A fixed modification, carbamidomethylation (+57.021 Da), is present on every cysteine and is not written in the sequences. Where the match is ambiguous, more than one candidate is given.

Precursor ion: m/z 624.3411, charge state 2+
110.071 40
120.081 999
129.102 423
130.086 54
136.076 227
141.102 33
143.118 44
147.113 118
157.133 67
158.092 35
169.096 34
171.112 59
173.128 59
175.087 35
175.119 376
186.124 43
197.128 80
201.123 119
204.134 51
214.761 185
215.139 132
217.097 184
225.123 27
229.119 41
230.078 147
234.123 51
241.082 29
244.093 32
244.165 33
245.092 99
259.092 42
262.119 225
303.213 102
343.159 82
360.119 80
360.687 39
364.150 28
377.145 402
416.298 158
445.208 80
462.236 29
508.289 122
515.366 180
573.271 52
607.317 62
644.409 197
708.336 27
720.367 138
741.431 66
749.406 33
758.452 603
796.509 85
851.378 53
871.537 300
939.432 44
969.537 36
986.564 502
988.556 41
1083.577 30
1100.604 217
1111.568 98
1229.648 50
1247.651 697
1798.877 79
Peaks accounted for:
175.119 y1
303.213 y2
416.298 y3
515.366 y4
644.409 y5
758.452 y6
871.537 y7
986.564 y8
1100.604 y9
262.119 b2
377.145 b3
158.092 y1-NH3
741.431 y6-NH3
969.537 y8-NH3
1083.577 y9-NH3
245.092 b2-NH3
360.119 b3-NH3
234.123 a2
201.123 internal DL-CO
229.119 internal DL
230.078 internal ND
244.093 internal NE
343.159 internal NDL
120.081 imm F
Putative peptide: FNDLNEVIKR
Assignment confidence: 0.99
Formula: C55H90N16O17; Theoretical neutral mass: 1246.6670 Da; Precursor mass error: +0.5 ppm; Matched intensity: 58%; Bonds covered: 9 of 9; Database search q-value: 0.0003; Protein: Aldehyde dehydrogenase domain-containing protein (LOC100833155, I1GZ41); Location: 457-466

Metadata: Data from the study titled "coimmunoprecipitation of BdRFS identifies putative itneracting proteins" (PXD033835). The sample analysed here came from Brachypodium distachyon. Sample details: material: leaf; health: healthy; extract: co-immunoprecipitation eluate, in-gel trypsin digest. Digestion was done with trypsin. Acquired on Q Exactive HF. Processing: isotope clusters collapsed and converted to charge 1; other peaks left as measured.